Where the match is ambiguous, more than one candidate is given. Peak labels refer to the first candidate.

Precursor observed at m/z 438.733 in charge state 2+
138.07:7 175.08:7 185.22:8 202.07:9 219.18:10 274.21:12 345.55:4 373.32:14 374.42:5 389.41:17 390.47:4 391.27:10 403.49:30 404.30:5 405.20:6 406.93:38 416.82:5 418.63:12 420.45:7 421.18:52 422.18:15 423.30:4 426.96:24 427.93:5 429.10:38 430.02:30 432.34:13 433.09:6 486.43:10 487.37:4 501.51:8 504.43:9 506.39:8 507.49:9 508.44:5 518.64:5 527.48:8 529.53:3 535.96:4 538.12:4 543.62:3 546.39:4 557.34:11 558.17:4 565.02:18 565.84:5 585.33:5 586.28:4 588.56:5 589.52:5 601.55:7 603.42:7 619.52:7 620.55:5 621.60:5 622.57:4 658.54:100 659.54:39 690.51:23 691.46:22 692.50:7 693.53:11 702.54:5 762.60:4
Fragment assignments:
ion	m/z
y1	175.08
b2	219.18
y2	274.21
y3	373.32
y3 13C	374.42
b4	391.27
y7++	403.49
y4	486.43
y4 13C	487.37
b5	504.43
b6-H2O	585.33
y5	601.55
b6	603.42
y6	658.54
y6 13C	659.54
b7	702.54
Interpretation: AM[Oxidation]GDLVVR 99%
Formula: C36H65N11O12S; Calculated monoisotopic mass: 875.4535 Da; Intensity explained: 35%; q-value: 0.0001; Order not shown by the fragments: none

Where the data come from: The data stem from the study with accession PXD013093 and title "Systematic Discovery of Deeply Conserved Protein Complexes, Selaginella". Source species: Selaginella moellendorffii. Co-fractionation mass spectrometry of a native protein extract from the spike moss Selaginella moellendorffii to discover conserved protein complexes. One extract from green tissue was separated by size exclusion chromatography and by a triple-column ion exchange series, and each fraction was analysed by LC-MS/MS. The sample: run type: fraction series; material: green tissue; extract: native protein extract, size exclusion chromatography; fraction: SEC fraction 26. The proteins were cleaved with trypsin. The instrument in this experiment was Orbitrap Fusion Lumos. Fragments were measured at unit resolution, so match them within 0.5 m/z.